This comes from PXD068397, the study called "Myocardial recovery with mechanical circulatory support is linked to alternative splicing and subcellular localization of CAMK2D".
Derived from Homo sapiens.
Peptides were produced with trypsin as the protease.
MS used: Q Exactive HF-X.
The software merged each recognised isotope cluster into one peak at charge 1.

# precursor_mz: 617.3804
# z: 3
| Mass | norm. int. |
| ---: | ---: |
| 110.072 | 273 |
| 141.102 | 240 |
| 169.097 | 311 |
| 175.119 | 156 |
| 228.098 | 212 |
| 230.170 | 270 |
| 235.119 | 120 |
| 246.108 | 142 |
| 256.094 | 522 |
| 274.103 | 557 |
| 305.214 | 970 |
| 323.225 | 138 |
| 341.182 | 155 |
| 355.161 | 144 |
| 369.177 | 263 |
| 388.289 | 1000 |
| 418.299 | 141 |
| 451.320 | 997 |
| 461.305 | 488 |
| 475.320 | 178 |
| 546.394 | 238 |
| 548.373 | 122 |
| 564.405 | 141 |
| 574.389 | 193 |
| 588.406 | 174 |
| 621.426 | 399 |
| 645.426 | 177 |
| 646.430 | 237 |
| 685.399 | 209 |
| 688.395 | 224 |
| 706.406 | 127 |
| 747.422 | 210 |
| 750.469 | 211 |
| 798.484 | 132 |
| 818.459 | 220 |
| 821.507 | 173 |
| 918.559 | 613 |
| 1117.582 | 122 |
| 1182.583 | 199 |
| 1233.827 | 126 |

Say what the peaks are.
y1 +K(+304.21) at 451.320, y2 +I at 564.405, y3 +G at 621.426, y4 +E at 750.469, y5 +A at 821.507, y6 +P at 918.559, b3 +DGT at 274.103, y2-H2O at 546.394, b3-H2O at 256.094, b4-H2O at 369.177, a3 at 246.108, internal-PAEG at 355.161, whole tag at 305.214

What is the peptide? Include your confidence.
DGTLLK(+304.21)PAEGIK(+304.21)
How sure: 99%
Also possible: none close